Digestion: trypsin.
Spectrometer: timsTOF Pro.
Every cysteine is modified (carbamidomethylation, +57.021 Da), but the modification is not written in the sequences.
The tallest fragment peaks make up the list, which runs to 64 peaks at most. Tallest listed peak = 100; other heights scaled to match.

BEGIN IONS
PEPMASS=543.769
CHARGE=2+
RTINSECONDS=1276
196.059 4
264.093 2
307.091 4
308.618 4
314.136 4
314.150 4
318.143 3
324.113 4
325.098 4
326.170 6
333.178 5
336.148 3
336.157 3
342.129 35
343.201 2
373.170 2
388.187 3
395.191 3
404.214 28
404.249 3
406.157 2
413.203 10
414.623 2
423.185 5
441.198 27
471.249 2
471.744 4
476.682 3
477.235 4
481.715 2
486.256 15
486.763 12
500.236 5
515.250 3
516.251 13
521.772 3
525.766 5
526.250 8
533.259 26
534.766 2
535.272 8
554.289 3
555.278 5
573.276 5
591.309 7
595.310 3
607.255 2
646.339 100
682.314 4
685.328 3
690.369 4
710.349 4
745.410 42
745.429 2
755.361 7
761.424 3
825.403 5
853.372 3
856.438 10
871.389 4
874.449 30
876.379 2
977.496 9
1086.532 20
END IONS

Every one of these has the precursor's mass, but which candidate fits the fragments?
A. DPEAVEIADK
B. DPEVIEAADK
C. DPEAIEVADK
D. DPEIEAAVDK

Choice B (DPEVIEAADK).

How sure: very strong
Peak assignments: 333.178: y(3) | 404.214: y(4) | 533.259: y(5) | 646.339: y(6) | 745.410: y(7) | 874.449: y(8) | 486.256: y(9)++ | 342.129: b(3) | 441.198: b(4) | 554.289: b(5) | 825.403: b(8) | 515.250: y(5)-H2O | 856.438: y(8)-H2O | 324.113: b(3)-H2O | 423.185: b(4)-H2O | 314.136: a(3) | 413.203: a(4) | 534.766: precursor-H2O++ | 1086.532: precursor | 326.170: int PEV | 471.249: int EVIE